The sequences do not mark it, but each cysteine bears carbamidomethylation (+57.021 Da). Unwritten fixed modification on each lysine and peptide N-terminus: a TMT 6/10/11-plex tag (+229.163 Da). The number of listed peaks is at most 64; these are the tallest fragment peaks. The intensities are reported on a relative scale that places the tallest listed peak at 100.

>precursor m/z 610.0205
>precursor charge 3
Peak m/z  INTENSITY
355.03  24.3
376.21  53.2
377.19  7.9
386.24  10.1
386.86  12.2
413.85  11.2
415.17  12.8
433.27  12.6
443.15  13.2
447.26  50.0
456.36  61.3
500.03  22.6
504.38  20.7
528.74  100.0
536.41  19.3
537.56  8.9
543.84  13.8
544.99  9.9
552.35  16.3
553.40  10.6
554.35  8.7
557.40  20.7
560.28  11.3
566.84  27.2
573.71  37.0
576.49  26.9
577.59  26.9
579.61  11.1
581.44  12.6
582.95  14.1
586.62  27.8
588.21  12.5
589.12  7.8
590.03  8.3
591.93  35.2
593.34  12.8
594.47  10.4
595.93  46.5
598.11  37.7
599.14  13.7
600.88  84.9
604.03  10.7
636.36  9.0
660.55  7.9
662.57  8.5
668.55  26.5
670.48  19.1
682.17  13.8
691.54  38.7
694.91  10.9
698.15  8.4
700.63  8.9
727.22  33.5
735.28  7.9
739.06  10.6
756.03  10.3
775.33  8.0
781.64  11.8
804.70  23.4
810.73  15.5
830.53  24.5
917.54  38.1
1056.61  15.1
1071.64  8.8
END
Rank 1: TIILCSPGFYAK [0.99]
Modifications: only the fixed ones | Chemical formula: C80[13C]8H140N16[15N]2O21S | Bonds covered: 7 of 11 | From protein: Protein DOM34 (DOM34, P33309) | Position in protein: 210-221 | Neutral mass: 1827.040 Da | Order not shown by the fragments: T1-I3, P7-G8, F9-Y10
Ions assigned:
600.88,b9-H2O²⁺
456.36,y6²⁺
376.21,y1
447.26,y2
691.54,b10²⁺
917.54,b6
727.22,b11²⁺
830.53,b5
500.03,y7²⁺
557.40,b3
536.41,b8²⁺
670.48,b4
593.34,y3-NH3
604.03,parent-H2O³⁺
636.36,y9²⁺
1071.64,b8
377.19,y1 isotope

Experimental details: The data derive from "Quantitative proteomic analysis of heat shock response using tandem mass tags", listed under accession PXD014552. The sample derives from Saccharomyces cerevisiae. Sample details: run type: fraction series; method: TMT 2-plex, multinotch SPS-MS3, Orbitrap Fusion; fraction: super-fraction 8. The fragment scans are low resolution (about ±0.5 m/z).